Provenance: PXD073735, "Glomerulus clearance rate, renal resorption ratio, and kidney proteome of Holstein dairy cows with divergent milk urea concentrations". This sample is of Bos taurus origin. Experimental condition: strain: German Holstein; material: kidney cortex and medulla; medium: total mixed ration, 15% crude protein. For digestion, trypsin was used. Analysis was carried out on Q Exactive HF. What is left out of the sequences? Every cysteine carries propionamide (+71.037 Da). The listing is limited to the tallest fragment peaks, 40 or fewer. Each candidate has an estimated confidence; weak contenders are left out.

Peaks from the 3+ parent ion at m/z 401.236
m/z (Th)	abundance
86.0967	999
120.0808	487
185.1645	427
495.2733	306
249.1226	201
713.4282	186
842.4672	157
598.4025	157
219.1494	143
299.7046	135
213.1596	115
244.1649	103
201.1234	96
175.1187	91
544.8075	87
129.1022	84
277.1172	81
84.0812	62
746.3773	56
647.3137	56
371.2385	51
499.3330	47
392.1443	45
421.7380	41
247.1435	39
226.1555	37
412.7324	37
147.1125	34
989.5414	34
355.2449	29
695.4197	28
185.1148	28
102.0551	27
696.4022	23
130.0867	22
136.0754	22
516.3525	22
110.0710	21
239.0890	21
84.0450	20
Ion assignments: y1 +K (147.1125); y2 +P (244.1649); y4 +RV (499.3330); y5 +V (598.4025); y5^2 (299.7046); y6 +D (713.4282); y7 +E (842.4672); y7^2 (421.7380); y8 +F (989.5414); y8^2 (495.2733); y9^2 +V (544.8075); b2 +IV (213.1596); y1-H2O (129.1022); y1-NH3 (130.0867); y2-H2O (226.1555); y6-H2O (695.4197); y6-NH3 (696.4022); y7-H2O^2 (412.7324); a2 (185.1645); VF-CO internal (219.1494); VF internal (247.1435); FE-CO internal (249.1226); FE internal (277.1172); VRV internal (355.2449); FED internal (392.1443); E-H2O immonium (84.0450); K-NH3 immonium (84.0812); L/I immonium (86.0967); E immonium (102.0551); F immonium (120.0808)
Best match: IVFEDVRVPK (prob. 99%)
Elemental formula: C56H92N14O15 | Source protein: Medium-chain specific acyl-CoA dehydrogenase, mitochondrial (ACADM, Q3SZB4) | Neutral mass: 1200.686 Da | Specificity: one end was not made by the enzyme